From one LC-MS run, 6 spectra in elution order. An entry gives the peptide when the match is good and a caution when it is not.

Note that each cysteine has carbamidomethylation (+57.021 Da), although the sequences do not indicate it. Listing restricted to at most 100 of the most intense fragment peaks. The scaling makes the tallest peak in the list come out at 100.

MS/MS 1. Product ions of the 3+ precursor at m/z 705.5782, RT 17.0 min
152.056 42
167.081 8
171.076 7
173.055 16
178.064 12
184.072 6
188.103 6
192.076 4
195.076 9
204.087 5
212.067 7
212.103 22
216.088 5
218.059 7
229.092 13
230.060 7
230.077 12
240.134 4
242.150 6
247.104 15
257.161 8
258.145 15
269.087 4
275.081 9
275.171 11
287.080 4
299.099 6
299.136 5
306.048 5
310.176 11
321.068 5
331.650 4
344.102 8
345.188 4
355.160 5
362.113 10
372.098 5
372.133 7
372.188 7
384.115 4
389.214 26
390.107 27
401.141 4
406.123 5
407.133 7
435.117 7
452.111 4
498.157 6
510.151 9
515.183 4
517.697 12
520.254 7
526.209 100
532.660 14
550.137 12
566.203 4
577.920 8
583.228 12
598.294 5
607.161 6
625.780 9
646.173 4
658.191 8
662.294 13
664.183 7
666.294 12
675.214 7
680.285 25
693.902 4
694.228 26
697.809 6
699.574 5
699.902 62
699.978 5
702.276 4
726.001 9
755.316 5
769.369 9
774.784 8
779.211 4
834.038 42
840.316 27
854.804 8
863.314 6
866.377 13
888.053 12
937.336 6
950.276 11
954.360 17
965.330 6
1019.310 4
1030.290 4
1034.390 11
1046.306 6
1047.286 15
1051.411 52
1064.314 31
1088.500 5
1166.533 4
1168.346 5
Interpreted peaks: 275.171 [y2]; 389.214 [y3]; 520.254 [y4]; 680.285 [y5]; 840.316 [y6]; 954.360 [y7]; 1051.411 [y8]; 526.209 [y8 2+]; 583.228 [y9 2+]; 863.314 [y15 2+]; 173.055 [b2]; 230.077 [b3]; 390.107 [b4]; 550.137 [b5]; 607.161 [b6]; 664.183 [b7]; 779.211 [b8]; 950.276 [b10]; 1064.314 [b11]; 257.161 [y2-H2O]; 258.145 [y2-NH3]; 372.188 [y3-NH3]; 937.336 [y7-NH3]; 1034.390 [y8-NH3]; 517.697 [y8-NH3 2+]; 774.784 [y14-NH3 2+]; 854.804 [y15-NH3 2+]; 212.067 [b3-H2O]; 372.098 [b4-H2O]; 646.173 [b7-H2O]; 1046.306 [b11-H2O]; 1047.286 [b11-NH3]; 362.113 [a4]; 699.574 [p-H2O 3+]; 699.902 [p-NH3 3+]; 212.103 [NP internal]; 218.059 [GC internal]; 229.092 [NN internal]; 275.081 [NC internal]; 321.068 [CC internal]; 372.133 [PNC internal]; 401.141 [DGNN internal]; 406.123 [CMN internal]; 452.111 [CCM internal]
Likeliest peptide: DGGCCGGDGNNPNCCMNQK, 99%
Formula: C75H119N29O33S5
Bond coverage: 15 of 18

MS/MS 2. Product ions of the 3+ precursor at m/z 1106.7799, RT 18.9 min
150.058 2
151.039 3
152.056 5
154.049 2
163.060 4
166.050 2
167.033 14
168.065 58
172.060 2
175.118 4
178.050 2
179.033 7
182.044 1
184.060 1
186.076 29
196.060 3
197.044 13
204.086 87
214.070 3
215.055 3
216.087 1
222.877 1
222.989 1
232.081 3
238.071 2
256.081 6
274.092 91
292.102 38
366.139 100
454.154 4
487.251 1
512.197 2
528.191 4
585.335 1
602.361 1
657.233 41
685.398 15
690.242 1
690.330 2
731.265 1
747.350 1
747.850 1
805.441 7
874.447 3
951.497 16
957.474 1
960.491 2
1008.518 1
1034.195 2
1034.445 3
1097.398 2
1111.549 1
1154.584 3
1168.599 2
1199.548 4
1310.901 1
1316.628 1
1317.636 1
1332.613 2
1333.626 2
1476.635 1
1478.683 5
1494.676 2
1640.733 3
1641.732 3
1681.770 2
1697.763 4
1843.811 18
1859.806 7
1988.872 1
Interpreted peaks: nothing assigned
Likeliest peptide: none found

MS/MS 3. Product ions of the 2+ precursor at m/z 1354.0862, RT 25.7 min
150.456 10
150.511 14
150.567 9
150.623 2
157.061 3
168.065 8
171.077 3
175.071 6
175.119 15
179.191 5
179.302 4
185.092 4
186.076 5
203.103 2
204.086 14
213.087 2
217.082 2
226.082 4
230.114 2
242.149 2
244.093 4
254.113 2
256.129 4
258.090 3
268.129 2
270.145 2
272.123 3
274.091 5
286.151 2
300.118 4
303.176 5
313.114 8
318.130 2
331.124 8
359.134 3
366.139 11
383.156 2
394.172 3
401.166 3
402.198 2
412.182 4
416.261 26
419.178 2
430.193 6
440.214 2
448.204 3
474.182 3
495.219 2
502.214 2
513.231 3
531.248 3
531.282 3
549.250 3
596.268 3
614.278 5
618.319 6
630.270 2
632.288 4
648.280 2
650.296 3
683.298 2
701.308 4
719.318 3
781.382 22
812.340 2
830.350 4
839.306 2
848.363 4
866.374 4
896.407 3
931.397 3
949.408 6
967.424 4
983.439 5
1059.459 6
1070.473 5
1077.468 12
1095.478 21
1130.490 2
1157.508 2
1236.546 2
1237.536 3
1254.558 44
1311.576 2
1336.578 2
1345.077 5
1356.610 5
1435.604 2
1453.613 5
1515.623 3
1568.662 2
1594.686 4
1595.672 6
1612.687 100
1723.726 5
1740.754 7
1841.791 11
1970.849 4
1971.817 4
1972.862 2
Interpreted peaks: 175.119 [y1]; 303.176 [y2]; 416.261 [y3]; 531.282 [y4]; 618.319 [y5]; 781.382 [y6]; 896.407 [y7]; 983.439 [y8]; 1070.473 [y9]; 1157.508 [y10]; 1254.558 [y11]; 1515.623 [y13]; 1612.687 [y14]; 1740.754 [y15]; 1841.791 [y16]; 1970.849 [y17]; 1130.490 [y20 2+]; 175.071 [b2]; 448.204 [b5]; 549.250 [b6]; 650.296 [b7]; 866.374 [b9]; 967.424 [b10]; 1095.478 [b11]; 1453.613 [b14]; 286.151 [y2-NH3]; 1236.546 [y11-H2O]; 1237.536 [y11-NH3]; 1594.686 [y14-H2O]; 1595.672 [y14-NH3]; 1723.726 [y15-NH3]; 157.061 [b2-H2O]; 244.093 [b3-H2O]; 331.124 [b4-H2O]; 430.193 [b5-H2O]; 632.288 [b7-H2O]; 719.318 [b8-H2O]; 848.363 [b9-H2O]; 949.408 [b10-H2O]; 1077.468 [b11-H2O]; 1435.604 [b14-H2O]; 1345.077 [p-H2O 2+]; 185.092 [PS internal]; 203.103 [TT internal]; 217.082 [SE internal]; 230.114 [TQ internal]; 242.149 [LQ internal]; 254.113 [PSS-H2O internal]; 258.090 [PC internal]; 272.123 [PSS internal]; 300.118 [TSE-H2O internal]; 318.130 [TSE internal]; 419.178 [TTSE internal]; 474.182 [PSSSD internal]
Likeliest peptide: SSSSVTTSETQPCTPSSSDYSDLQR, 99%
Formula: C107H171N31O49S
Bond coverage: 20 of 24

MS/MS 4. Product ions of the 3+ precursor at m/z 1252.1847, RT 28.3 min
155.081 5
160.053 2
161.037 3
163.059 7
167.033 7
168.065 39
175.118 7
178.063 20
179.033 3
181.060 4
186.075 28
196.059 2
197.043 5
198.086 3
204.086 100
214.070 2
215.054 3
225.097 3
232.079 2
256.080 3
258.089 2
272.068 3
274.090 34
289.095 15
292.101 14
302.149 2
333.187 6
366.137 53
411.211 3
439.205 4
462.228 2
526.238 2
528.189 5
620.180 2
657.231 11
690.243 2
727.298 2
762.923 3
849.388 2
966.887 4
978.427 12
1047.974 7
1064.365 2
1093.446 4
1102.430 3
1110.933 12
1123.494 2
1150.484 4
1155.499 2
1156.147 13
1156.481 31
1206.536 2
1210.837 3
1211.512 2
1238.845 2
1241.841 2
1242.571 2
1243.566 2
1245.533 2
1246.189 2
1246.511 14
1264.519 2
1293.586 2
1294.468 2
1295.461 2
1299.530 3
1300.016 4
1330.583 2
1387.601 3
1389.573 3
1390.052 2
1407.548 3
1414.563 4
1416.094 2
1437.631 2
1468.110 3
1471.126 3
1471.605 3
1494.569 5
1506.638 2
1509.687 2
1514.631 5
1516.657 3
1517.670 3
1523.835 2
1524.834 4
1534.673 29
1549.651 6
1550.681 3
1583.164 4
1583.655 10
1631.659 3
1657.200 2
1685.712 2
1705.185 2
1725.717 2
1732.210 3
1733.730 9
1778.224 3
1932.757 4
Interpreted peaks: 175.118 [y1]; 333.187 [y3]; 462.228 [y4]; 849.388 [y7]; 978.427 [y8]; 1093.446 [y9]; 1206.536 [y10]; 1293.586 [y11]; 1437.631 [y13]; 1534.673 [y14]; 1155.499 [y20 2+]; 1299.530 [y23 2+]; 1414.563 [y25 2+]; 1471.126 [y26 2+]; 1514.631 [y27 2+]; 1583.164 [y28 2+]; 1733.730 [y31 2+]; 1156.147 [y31 3+]; 289.095 [b2]; 727.298 [b6]; 1110.933 [b19 2+]; 1516.657 [y14-H2O]; 1517.670 [y14-NH3]; 272.068 [b2-NH3]; 1211.512 [b11-NH3]; 1583.655 [b14-H2O]; 1102.430 [b19-NH3 2+]; 1246.189 [p-H2O 3+]; 1246.511 [p-NH3 3+]; 302.149 [PGF internal]; 439.205 [PGFH internal]; 526.238 [PGFHS internal]; 620.180 [PCSCD internal]; 1156.481 [y31 3+ M+1]
Likeliest peptide: CQPGFHSLTEAGCRPCSCDPSGSIDECNIETGR, 99%
Formula: C148H232N48O57S5
Bond coverage: 17 of 32

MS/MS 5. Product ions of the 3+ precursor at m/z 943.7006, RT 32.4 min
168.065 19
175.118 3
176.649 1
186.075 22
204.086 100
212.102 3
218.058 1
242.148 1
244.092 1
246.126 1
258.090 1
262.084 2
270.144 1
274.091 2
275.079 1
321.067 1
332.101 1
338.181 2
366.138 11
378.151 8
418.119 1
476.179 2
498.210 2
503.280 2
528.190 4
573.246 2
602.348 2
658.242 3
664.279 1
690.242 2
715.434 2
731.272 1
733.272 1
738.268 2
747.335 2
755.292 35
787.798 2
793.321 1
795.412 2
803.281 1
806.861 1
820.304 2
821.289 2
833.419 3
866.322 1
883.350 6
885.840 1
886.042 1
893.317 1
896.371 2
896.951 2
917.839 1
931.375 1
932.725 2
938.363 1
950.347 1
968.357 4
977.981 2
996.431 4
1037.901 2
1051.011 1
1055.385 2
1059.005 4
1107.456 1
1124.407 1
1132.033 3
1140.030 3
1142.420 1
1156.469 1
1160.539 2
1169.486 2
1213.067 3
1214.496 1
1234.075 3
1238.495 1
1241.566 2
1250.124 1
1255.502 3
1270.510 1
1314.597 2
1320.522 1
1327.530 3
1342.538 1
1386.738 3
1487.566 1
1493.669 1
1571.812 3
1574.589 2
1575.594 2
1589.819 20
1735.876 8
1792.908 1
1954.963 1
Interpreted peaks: 175.118 [y1]; 338.181 [y2]; 498.210 [y3]; 658.242 [y4]; 755.292 [y5]; 378.151 [y5 2+]; 883.350 [y6]; 996.431 [y7]; 1156.469 [y8]; 1270.510 [y10]; 1327.530 [y11]; 1487.566 [y12]; 1574.589 [y13]; 787.798 [y13 2+]; 931.375 [y16 2+]; 821.289 [b8]; 968.357 [b9]; 1055.385 [b10]; 1142.420 [b11]; 1255.502 [b12]; 1342.538 [b13]; 738.268 [y5-NH3]; 866.322 [y6-NH3]; 803.281 [b8-H2O]; 950.347 [b9-H2O]; 1124.407 [b11-H2O]; 275.079 [CGG internal]; 332.101 [CGGG internal]; 418.119 [PCC internal]; 1575.594 [y13 M+1]
Likeliest peptide: TGSCCGPTFSSLSCGGGCLQPCCYR, 99%
Formula: C111H173N35O40S6
Bond coverage: 16 of 24

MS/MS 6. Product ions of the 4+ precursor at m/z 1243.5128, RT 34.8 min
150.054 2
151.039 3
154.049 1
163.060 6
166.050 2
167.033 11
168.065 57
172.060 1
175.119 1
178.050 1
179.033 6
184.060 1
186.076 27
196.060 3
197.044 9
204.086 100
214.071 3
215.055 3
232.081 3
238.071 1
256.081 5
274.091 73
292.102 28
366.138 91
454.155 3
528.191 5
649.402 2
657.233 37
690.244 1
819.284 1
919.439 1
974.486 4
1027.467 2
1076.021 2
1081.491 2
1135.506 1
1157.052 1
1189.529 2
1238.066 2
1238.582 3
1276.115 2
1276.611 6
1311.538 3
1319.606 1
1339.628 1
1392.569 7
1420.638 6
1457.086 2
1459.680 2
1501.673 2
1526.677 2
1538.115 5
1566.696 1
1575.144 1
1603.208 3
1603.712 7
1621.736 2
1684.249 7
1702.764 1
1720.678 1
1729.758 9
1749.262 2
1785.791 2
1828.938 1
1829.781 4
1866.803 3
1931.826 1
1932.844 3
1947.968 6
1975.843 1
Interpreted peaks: nothing assigned
Likeliest peptide: unknown

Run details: Cleaved with trypsin. Fragment ions were generated by HCD.